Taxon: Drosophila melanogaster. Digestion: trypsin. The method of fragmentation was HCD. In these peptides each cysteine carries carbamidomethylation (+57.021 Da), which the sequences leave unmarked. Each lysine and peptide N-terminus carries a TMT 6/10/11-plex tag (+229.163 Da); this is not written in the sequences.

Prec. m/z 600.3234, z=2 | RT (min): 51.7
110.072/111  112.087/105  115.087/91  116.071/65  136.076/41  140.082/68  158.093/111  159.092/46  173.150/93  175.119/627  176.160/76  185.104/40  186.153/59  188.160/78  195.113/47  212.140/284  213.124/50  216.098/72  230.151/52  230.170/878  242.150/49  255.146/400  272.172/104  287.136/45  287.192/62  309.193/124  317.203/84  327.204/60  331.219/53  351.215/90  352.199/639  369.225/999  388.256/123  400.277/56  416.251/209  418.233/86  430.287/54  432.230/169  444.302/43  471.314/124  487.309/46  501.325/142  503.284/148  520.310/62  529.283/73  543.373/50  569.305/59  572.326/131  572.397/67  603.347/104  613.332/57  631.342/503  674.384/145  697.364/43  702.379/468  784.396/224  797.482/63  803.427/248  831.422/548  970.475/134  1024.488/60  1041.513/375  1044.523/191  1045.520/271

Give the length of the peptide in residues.
Number of residues: 8.

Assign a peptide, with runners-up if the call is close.
WSQAEPPR
Probability correct: 99%

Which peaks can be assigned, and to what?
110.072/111[n/a]  112.087/105[imm(R-NH3)]  115.087/91[n/a]  116.071/65[n/a]  136.076/41[n/a]  140.082/68[n/a]  158.093/111[y(1)-NH3]  159.092/46[imm(W)]  173.150/93[n/a]  175.119/627[y(1)]  176.160/76[n/a]  185.104/40[n/a]  186.153/59[n/a]  188.160/78[n/a]  195.113/47[internal PP]  212.140/284[n/a]  213.124/50[n/a]  216.098/72[internal SQ]  230.151/52[n/a]  230.170/878[cleaved tag]  242.150/49[n/a]  255.146/400[y(2)-NH3]  272.172/104[y(2)]  287.136/45[internal SQA]  287.192/62[n/a]  309.193/124[n/a]  317.203/84[n/a]  327.204/60[n/a]  331.219/53[n/a]  351.215/90[y(3)-H2O]  352.199/639[y(3)-NH3]  369.225/999[y(3)]  388.256/123[a(1)]  400.277/56[n/a]  416.251/209[b(1)]  418.233/86[n/a]  430.287/54[n/a]  432.230/169[n/a]  444.302/43[n/a]  471.314/124[n/a]  487.309/46[n/a]  501.325/142[n/a]  503.284/148[b(2)]  520.310/62[n/a]  529.283/73[n/a]  543.373/50[n/a]  569.305/59[y(5)]  572.326/131[n/a]  572.397/67[n/a]  603.347/104[a(3)]  613.332/57[b(3)-H2O]  631.342/503[b(3)]  674.384/145[a(4)]  697.364/43[y(6)]  702.379/468[b(4)]  784.396/224[y(7)]  797.482/63[n/a]  803.427/248[a(5)]  831.422/548[b(5)]  970.475/134[n/a]  1024.488/60[n/a]  1041.513/375[n/a]  1044.523/191[n/a]  1045.520/271[n/a]

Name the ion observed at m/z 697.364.
m/z 697.364 represents y(6), namely the last 6 residues (QAEPPR), charge 1+.

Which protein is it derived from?
RE31024p (CG3192-RB, C7LAB3), residues 137 to 144 (not unique: other genes encoding it, 1).

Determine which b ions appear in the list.
b1, b2, b3, b4 and b5.

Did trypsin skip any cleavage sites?
No missed cleavages.